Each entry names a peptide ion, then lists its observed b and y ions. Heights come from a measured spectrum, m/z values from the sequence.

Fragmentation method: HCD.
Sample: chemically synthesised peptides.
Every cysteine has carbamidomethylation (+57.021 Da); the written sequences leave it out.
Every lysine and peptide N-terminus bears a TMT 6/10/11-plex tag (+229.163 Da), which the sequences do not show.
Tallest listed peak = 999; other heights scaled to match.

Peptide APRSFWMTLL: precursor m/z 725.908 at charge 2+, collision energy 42
[
487.77[999] "b6²⁺"
301.21[958] "b1"
553.29[652] "b7²⁺"
603.82[612] "b8²⁺"
974.54[469] "b6"
245.19[367] "y2"
132.10[347] "y1"
660.36[285] "b9²⁺"
1150.61[245] "y9"
788.46[224] "b5"
394.73[184] "b5²⁺"
554.36[163] "b3"
]

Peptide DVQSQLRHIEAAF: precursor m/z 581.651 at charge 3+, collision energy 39
[
597.33[999] "b8²⁺"
718.40[639] "b10²⁺"
528.80[619] "b7²⁺"
166.09[480] "y1"
345.20[270] "b1"
753.91[220] "b11²⁺"
653.88[170] "b9²⁺"
444.27[130] "b2"
237.12[100] "y2"
787.41[70] "b5"
789.43[70] "b12²⁺"
900.50[60] "b6"
659.36[50] "b4"
]

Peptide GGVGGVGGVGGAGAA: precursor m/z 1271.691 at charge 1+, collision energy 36
[
770.44[999] "b8"
557.32[989] "b5"
656.39[599] "b6"
443.28[480] "b3"
713.41[470] "b7"
344.21[410] "b2"
869.50[360] "b9"
926.53[340] "b10"
500.30[320] "b4"
1111.61[250] "b13"
983.55[210] "b11"
287.19[150] "b1"
1054.58[80] "b12"
]

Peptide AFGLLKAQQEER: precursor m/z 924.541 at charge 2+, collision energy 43
[
301.21[999] "b1"
175.12[699] "y1"
505.30[669] "b3"
618.38[569] "b4"
304.16[529] "y2"
448.28[340] "b2"
731.47[320] "b5"
760.36[170] "y6"
544.87[110] "b6²⁺"
561.26[100] "y4"
433.20[80] "y3"
689.32[80] "y5"
644.41[70] "b8²⁺"
1117.62[70] "y7"
580.38[60] "b7²⁺"
1088.72[60] "b6"
1400.81[60] "y10"
1547.87[60] "y11"
1673.96[60] "b11"
708.44[40] "b9²⁺"
1230.70[40] "y8"
1343.78[40] "y9"
772.96[30] "b10²⁺"
837.48[30] "b11²⁺"
1159.76[30] "b7"
700.91[20] "y10²⁺"
]

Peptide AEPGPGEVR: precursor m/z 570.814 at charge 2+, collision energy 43
[
274.19[999] "y2"
430.25[899] "b2"
711.38[879] "y7"
175.12[649] "y1"
301.21[460] "b1"
584.32[450] "b4"
867.44[270] "b7"
738.40[170] "b6"
840.42[90] "y8"
527.30[80] "b3"
614.33[80] "y6"
557.30[70] "y5"
279.16[20] "y5²⁺"
460.25[20] "y4"
356.19[10] "y7²⁺"
]

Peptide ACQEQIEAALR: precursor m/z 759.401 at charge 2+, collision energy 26
[
430.28[999] "y4"
1088.52[859] "b7"
175.12[849] "y1"
1217.59[619] "y10"
1343.68[519] "b10"
1230.60[500] "b9"
301.21[480] "b1"
718.34[450] "b4"
846.40[420] "b5"
800.46[410] "y7"
959.48[340] "b6"
1159.56[340] "b8"
1057.56[240] "y9"
589.30[220] "b3"
929.51[220] "y8"
461.24[210] "b2"
559.32[140] "y5"
288.20[70] "y2"
672.40[70] "y6"
359.24[60] "y3"
]